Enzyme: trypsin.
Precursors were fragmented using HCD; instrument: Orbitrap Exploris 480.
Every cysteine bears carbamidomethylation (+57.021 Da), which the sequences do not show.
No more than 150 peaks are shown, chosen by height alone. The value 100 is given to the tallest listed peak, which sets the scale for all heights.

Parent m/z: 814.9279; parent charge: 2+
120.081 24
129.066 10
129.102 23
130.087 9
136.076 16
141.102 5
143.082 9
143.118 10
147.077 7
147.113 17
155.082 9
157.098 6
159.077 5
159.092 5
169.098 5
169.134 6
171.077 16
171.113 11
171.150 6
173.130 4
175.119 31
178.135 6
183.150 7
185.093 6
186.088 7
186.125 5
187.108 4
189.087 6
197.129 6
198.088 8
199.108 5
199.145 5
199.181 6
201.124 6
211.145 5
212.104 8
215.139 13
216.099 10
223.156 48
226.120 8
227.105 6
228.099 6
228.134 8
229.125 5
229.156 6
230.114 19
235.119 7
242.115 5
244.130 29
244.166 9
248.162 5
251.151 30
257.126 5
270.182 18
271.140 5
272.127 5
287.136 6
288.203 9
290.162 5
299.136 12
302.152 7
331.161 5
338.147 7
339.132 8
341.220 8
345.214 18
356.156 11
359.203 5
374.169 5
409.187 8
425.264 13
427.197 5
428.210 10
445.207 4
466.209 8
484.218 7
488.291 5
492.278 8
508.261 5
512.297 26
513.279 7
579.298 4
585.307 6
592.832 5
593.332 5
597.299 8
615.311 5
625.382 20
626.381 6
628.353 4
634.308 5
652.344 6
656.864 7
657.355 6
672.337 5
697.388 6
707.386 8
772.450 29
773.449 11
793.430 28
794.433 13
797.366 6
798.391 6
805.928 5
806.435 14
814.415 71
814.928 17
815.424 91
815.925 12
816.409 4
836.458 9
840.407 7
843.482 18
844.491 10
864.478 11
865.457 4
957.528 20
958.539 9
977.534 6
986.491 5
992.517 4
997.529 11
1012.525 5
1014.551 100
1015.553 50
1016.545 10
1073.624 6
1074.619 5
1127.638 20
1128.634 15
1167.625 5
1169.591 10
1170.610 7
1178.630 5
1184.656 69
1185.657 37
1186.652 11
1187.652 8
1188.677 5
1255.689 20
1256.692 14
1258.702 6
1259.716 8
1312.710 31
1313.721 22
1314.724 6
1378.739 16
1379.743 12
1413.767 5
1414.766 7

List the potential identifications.
GASTGAGLGNAFLSHIR - 0.99

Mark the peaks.
175.12: y1 | 288.20: y2 | 425.26: y3 | 512.30: y4 | 625.38: y5 | 772.45: y6 | 843.48: y7 | 957.53: y8 | 1014.55: y9 | 1127.64: y10 | 1184.66: y11 | 592.83: y11^2 | 1255.69: y12 | 628.35: y12^2 | 1312.71: y13 | 656.86: y13^2 | 1413.77: y14 | 707.39: y14^2 | 129.07: b2 | 216.10: b3 | 374.17: b5 | 445.21: b6 | 615.31: b8 | 672.34: b9 | 997.53: y9-NH3 | 1167.63: y11-NH3 | 198.09: b3-H2O | 299.14: b4-H2O | 356.16: b5-H2O | 427.20: b6-H2O | 484.22: b7-H2O | 597.30: b8-H2O | 805.93: precursor-H2O^2 | 814.93: precursor^2 | 143.12: GL-CO internal | 159.08: AS internal | 171.08: ST-H2O internal | 171.11: GL internal | 173.13: LS-CO internal | 186.09: NA internal | 189.09: ST internal | 201.12: LS internal | 212.10: TGA-H2O internal | 223.16: HI-CO internal | 228.13: GLG internal | 230.11: TGA internal | 251.15: HI internal | 287.14: TGAG internal | 120.08: imm F | 593.33: y11^2 iso1 | 626.38: y5 iso1 | 773.45: y6 iso1 | 844.49: y7 iso1 | 958.54: y8 iso1 | 1015.55: y9 iso1 | 1128.63: y10 iso1 | 1185.66: y11 iso1 | 1186.65: y11 iso2 | 1187.65: y11 iso3 | 1256.69: y12 iso1 | 1313.72: y13 iso1 | 1314.72: y13 iso2 | 1414.77: y14 iso1